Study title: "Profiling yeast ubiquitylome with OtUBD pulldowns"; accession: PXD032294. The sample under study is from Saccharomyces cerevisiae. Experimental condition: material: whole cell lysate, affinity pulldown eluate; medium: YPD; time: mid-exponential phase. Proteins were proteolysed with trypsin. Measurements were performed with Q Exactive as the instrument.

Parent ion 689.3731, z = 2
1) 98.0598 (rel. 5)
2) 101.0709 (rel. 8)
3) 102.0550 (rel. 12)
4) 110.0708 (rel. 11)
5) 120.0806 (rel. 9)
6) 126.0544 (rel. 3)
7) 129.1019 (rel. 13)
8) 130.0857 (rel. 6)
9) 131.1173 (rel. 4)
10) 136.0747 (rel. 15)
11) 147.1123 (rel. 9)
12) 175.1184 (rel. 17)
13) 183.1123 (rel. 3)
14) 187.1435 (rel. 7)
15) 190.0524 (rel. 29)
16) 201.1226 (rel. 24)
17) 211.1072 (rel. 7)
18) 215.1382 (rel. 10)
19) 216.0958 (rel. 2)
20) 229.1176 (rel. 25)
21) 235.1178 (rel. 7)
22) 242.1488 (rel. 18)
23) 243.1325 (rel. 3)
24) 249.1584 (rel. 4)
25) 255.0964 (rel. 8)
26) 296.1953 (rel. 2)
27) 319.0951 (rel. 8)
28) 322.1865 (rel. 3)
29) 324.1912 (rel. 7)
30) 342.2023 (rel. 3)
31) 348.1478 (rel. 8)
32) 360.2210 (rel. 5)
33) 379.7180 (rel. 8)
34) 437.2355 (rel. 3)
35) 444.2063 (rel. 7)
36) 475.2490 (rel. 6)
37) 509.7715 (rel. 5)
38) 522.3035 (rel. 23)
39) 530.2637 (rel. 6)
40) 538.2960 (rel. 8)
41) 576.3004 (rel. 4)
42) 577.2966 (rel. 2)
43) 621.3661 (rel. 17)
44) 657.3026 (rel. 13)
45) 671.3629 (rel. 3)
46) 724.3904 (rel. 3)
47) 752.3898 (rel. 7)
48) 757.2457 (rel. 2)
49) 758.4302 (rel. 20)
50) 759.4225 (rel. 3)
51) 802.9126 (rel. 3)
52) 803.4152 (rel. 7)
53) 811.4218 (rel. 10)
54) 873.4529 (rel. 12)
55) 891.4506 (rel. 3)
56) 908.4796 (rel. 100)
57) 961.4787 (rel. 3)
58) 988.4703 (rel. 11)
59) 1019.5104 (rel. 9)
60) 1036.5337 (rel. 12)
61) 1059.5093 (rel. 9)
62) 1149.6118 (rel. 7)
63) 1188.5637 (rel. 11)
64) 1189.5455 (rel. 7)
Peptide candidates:
#1 EVIQPSSVSLYR, probability 99%
PTMs: none; Calculated mass: 1376.7300 Da; Error: +1.2 ppm; Cleavages seen: 7 of 11; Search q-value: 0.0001; From protein: Oxysterol-binding protein homolog 2 (OSH2, Q12451); Protein positions: 437-448; Precursor neutral mass: 1376.732 Da
Peaks accounted for:
101.0709 Q immonium
102.0550 a1
136.0747 Y immonium
175.1184 y1
201.1226 a2
211.1072 b2-H2O
229.1176 b2
242.1488 int. IQ
324.1912 b3-H2O
342.2023 b3
509.7715 y9-H2O++
538.2960 y4
724.3904 y6
811.4218 y7
891.4506 y8-NH3
908.4796 y8
1019.5104 y9-NH3
1036.5337 y9
1149.6118 y10